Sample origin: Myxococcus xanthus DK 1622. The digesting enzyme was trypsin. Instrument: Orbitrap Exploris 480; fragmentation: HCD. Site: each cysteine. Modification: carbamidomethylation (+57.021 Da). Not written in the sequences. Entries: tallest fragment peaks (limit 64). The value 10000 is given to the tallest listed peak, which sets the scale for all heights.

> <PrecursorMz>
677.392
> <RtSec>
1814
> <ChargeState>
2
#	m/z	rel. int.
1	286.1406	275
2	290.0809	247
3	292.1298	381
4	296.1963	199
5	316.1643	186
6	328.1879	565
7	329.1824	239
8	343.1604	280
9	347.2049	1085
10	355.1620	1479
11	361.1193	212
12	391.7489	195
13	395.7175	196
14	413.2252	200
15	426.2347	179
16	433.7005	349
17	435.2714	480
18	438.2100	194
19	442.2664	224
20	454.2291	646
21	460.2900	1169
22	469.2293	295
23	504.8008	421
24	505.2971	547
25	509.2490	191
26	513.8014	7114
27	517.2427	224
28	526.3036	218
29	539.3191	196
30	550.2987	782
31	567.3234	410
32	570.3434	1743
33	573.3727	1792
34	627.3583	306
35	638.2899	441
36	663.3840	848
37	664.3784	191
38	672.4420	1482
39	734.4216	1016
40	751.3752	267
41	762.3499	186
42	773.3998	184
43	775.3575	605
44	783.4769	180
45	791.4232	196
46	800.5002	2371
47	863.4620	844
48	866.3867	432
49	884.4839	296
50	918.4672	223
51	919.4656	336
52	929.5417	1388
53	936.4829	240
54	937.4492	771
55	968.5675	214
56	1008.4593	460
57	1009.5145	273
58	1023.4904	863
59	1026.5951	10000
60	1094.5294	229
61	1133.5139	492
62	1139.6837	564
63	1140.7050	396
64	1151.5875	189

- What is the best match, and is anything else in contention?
  DVLPEQVLITAR - near certain

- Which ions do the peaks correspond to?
  347.2049 y3+; 460.2900 y4+; 573.3727 y5+; 672.4420 y6+; 800.5002 y7+; 929.5417 y8+; 1026.5951 y9+; 513.8014 y9++; 1139.6837 y10+; 570.3434 y10++; 328.1879 b3+; 783.4769 y7-NH3+; 391.7489 y7-H2O++; 504.8008 y9-H2O++; 355.1620 int PEQ; 454.2291 int PEQV
Further peaks fit a co-eluting peptide: TAHQAEIDAACEAIDFIR (3+), giving 435.2714 y3+; 438.2100 b4+; 509.2490 b5+; 550.2987 y4+; 638.2899 b6+; 663.3840 y5+; 734.4216 y6+; 751.3752 b7+; 863.4620 y7+; 1023.4904 y8+; 1094.5294 y9+